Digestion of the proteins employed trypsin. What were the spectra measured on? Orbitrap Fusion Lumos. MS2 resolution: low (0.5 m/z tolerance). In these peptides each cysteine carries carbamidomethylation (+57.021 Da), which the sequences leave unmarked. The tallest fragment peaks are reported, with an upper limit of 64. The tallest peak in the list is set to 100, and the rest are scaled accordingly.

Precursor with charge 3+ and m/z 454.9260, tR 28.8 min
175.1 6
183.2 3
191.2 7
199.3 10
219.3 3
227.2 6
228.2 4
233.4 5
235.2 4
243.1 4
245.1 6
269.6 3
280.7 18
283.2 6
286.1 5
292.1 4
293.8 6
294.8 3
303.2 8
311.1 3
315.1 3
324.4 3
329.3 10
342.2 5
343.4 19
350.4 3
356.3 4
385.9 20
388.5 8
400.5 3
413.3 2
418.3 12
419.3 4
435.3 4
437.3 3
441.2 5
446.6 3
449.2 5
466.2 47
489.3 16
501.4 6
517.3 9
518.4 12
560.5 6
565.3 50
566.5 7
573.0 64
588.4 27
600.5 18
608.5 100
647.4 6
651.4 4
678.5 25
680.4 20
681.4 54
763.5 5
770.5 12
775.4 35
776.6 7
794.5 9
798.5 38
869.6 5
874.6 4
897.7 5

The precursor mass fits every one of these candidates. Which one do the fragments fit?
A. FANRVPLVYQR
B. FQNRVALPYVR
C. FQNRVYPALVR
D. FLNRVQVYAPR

A: FANRVPLVYQR. Ion matches (b and y): 22 for A, 6 for B, 2 for C and 4 for D.

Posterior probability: 99%
Explained peaks:
175.1 y1
303.2 y2
466.2 y3
565.3 y4
283.2 y4^2+
678.5 y5
775.4 y6
388.5 y6^2+
874.6 y7
573.0 y9^2+
608.5 y10^2+
219.3 b2
489.3 b4
588.4 b5
343.4 b6^2+
798.5 b7
897.7 b8
191.2 a2
770.5 a7
566.5 y4 isotope
776.6 y6 isotope